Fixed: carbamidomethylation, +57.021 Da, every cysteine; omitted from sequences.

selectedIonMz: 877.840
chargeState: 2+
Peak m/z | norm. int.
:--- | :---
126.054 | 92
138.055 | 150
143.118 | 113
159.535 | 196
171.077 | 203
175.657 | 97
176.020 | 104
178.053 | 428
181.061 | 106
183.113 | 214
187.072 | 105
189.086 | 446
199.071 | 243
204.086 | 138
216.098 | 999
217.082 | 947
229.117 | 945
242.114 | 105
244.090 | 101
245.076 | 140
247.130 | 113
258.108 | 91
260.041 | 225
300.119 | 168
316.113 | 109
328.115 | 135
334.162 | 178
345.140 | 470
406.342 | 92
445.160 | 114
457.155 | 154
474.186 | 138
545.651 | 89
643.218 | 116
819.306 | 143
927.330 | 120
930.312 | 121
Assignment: SQEESEEGEEDATSEV
Match confidence: strong, 90%
Modified residues: none | Formula: C67H103N17O38 | Calculated monoisotopic mass: 1753.6650 Da | Cleavages seen: 6 of 15 | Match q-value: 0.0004 | Protein match: Secretogranin-1 (CHGB, P05060) | Residues: 259-274 | Protein's organism: Homo sapiens | Measured neutral mass: 1753.665 Da | Peptide ends: one end was not made by the enzyme | Order not fixed by the main ion series: S1-Q2, S5-E7, G8-T13, E15-V16
Explained peaks: {"int(TS-H2O)": 171.08, "int(EG)": 187.07, "int(TS)": 189.09, "b2-NH3": 199.07, "b2": 216.10, "int(ES)": 217.08, "y2-H2O": 229.12, "int(ED)": 245.08, "y2": 247.13, "int(QE)": 258.11, "int(EEG)": 316.11, "b3-NH3": 328.12, "y3": 334.16, "b3": 345.14, "int(EEGE)": 445.16, "b4-NH3": 457.16, "b4": 474.19, "b7": 819.31}

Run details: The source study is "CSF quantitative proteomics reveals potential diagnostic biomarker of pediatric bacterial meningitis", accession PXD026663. organism=Homo sapiens. The protease here was trypsin. Measurements were performed with Q Exactive as the instrument. Multiply charged fragments may be listed at their singly charged m/z, since the data were charge-deconvoluted.